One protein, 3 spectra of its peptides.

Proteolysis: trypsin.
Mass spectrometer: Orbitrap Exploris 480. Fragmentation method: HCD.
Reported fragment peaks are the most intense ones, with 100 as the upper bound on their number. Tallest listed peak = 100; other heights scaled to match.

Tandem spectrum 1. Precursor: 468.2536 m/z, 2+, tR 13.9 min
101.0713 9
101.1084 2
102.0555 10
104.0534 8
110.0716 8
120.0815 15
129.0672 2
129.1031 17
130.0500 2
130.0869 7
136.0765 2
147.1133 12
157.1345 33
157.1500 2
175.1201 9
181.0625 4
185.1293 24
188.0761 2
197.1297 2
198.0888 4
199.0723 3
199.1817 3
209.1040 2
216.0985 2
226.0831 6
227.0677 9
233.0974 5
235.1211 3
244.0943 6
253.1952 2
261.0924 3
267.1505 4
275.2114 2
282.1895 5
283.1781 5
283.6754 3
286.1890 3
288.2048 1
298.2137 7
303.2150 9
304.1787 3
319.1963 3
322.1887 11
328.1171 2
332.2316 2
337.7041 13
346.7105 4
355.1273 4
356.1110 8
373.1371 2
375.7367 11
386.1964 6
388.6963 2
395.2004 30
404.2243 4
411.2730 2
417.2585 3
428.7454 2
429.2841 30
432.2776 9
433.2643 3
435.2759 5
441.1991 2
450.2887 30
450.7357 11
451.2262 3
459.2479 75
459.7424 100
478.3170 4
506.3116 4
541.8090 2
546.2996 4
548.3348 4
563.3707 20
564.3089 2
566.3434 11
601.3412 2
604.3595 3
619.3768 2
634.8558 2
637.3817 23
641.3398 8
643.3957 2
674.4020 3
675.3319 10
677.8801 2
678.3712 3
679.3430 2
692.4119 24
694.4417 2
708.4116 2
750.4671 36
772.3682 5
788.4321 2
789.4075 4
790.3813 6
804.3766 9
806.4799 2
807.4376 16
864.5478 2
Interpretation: QDELFRK (99%)
Ion assignments: 101.07 a1; 101.11 K immonium; 102.06 E immonium; 120.08 F immonium; 129.10 y1-H2O; 130.09 y1-NH3; 147.11 y1; 216.10 a2; 226.08 b2-H2O; 227.07 b2-NH3; 244.09 b2; 282.19 y4++; 286.19 y2-NH3; 303.22 y2; 304.18 int FR; 337.70 y5-H2O++; 346.71 y5++; 355.13 b3-H2O; 356.11 b3-NH3; 373.14 b3; 386.20 b6-H2O++; 395.20 b6++; 404.22 y6++; 432.28 y3-H2O; 450.29 y3; 459.25 prec-H2O++; 459.74 prec-NH3++; 563.37 y4; 674.40 y5-H2O; 692.41 y5; 772.37 b6-NH3; 807.44 y6

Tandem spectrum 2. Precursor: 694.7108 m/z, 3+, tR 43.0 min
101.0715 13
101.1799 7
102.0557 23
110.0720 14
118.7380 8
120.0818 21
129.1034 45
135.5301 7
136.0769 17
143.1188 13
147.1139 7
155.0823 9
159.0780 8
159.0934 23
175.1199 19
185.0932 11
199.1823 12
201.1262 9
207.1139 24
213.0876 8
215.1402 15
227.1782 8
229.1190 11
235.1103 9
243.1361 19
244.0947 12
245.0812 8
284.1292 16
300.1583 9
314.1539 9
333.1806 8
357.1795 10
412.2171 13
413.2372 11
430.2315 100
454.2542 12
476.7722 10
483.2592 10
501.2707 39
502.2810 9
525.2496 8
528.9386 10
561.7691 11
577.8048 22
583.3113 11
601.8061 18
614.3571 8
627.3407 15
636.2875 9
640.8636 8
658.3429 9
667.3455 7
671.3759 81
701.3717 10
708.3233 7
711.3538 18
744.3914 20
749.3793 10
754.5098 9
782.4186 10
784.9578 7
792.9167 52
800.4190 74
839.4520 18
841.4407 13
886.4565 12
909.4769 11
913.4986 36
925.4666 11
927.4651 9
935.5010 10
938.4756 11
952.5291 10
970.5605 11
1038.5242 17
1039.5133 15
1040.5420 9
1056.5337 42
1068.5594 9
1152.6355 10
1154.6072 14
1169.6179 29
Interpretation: LGLEGLNETEILEGLAPGEK (99%)
Ion assignments: 102.06 E immonium; 129.10 y1-H2O; 143.12 a2; 147.11 y1; 300.16 int GLE; 333.18 y3; 357.18 int LNE; 412.22 y4-H2O; 413.24 b4; 430.23 y4; 483.26 y5-H2O; 501.27 y5; 614.36 y6; 671.38 y7; 782.42 y8-H2O; 800.42 y8; 909.48 b9-H2O; 913.50 y9; 927.47 b9; 1038.52 b10-H2O; 1039.51 b10-NH3; 1056.53 b10; 1169.62 b11

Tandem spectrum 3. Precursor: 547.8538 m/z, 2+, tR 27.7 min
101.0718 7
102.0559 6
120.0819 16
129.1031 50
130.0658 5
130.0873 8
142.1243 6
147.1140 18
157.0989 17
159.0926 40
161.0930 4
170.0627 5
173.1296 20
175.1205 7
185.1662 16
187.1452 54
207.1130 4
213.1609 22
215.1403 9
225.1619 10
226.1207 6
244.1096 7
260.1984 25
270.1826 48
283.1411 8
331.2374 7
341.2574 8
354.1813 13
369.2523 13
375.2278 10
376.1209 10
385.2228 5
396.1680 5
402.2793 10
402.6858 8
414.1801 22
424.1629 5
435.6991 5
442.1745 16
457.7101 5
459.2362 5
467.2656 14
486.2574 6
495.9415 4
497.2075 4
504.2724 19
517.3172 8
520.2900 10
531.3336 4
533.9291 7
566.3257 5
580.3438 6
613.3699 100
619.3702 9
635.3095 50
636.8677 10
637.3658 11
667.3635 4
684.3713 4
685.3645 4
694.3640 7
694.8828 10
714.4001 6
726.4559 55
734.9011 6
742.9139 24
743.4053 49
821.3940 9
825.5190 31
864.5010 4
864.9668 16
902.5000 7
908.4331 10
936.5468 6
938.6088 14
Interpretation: GVLVIPNAALK (99%)
Ion assignments: 129.10 a2; 130.09 y1-NH3; 147.11 y1; 157.10 b2; 260.20 y2; 270.18 b3; 283.14 int PNA; 331.24 y3; 341.26 a4; 354.18 int PNAA; 369.25 b4; 467.27 int PNAAL; 613.37 y6; 726.46 y7; 825.52 y8; 938.61 y9

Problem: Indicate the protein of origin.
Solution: Efflux transporter periplasmic adaptor subunit (C3Y92_12565, A0A4P6HLE2, Solidesulfovibrio carbinolicus).

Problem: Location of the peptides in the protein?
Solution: QDELFRK (150-156), GVLVIPNAALK (342-352), LGLEGLNETEILEGLAPGEK (376-395).

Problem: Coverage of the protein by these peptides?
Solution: 9% of the protein: 38 of 422 residues.